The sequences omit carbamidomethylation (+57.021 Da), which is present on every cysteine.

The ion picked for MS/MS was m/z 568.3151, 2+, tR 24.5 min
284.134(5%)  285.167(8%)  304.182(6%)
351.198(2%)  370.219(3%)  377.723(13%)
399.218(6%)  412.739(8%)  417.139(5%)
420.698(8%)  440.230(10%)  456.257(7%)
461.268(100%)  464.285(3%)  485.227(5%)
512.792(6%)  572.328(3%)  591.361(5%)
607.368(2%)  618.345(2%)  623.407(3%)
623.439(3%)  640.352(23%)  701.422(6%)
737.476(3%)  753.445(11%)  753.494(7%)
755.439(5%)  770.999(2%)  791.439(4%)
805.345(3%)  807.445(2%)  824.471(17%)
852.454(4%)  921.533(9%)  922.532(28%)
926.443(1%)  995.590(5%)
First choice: DVPALSLHQR
Match confidence: almost certain
Formula: C49H82N16O15
Theoretical neutral mass: 1134.6146 Da
Precursor error: +1.0 ppm
Share of listed intensity explained: 55%
Protein: Histidine utilization repressor (hutC, Q579E5)
Protein positions: 10-19
Organism: Brucella abortus
Peak labels: 285.167: y2-H2O, 412.739: y7^2, 440.230: y3, 461.268: y8^2, 640.352: y5, 753.445: y6, 807.445: y7-NH3, 824.471: y7, 921.533: y8

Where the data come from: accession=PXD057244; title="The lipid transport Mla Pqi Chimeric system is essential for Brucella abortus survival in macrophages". Sample from Brucella abortus. Digested with trypsin. Which instrument? timsTOF Pro.